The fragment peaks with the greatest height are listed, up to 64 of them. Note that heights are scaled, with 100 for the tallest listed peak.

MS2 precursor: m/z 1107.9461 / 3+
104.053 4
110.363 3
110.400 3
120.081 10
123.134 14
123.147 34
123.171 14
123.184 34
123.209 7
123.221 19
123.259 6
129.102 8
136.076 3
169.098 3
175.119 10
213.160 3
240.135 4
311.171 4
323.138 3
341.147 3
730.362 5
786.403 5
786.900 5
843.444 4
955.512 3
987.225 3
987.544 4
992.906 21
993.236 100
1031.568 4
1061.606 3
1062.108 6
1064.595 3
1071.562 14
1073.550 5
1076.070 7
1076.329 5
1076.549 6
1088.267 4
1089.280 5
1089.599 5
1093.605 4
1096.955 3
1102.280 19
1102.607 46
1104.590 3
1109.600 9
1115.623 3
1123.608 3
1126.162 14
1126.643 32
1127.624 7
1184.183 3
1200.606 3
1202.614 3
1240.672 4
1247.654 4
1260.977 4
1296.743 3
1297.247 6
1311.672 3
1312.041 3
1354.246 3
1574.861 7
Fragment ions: 175.12 y1 +R; 1115.62 y10; 1061.61 y20++; 1126.16 y21++ +E; 1296.74 y24++ +ILD; 1354.25 y25++ +D; 992.91 y27+++ +IR; 730.36 b6; 843.44 b7 +I; 1071.56 b9 +LD; 1200.61 b10 +E; 786.40 b13++ +NTR; 1247.65 b23++; 1240.67 y12-NH3; 1102.28 precursor-NH3+++; 104.05 immonium M; 786.90 b13++ isotope; 1062.11 y20++ isotope; 1102.61 precursor-NH3+++ isotope; 1297.25 y24++ isotope
Rank 1: MVDIRDILDENTRLPALVAASAEKLLGLER
Certainty: very likely, 90%
Modifications: none; Calculated mass: 3320.8126 Da; Intensity explained: 31%; Cleavages seen: 10 of 29; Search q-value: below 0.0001; Observed mass: 3320.816 Da; Stretches of unproven order: M1-D3, I4-R5, L8-D9, N11-R13, L14-A20, S21-E23, K24-E29

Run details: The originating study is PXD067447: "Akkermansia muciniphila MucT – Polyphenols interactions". Species sampled: Akkermansia muciniphila ATCC BAA-835. The sample: strain: MucT (ATCC BAA-835); material: cells; medium: basal medium; treatment: vehicle control; time: 12 h. Proteolysis was carried out with trypsin. Spectra were acquired by HCD fragmentation; the instrument was Orbitrap Exploris 480.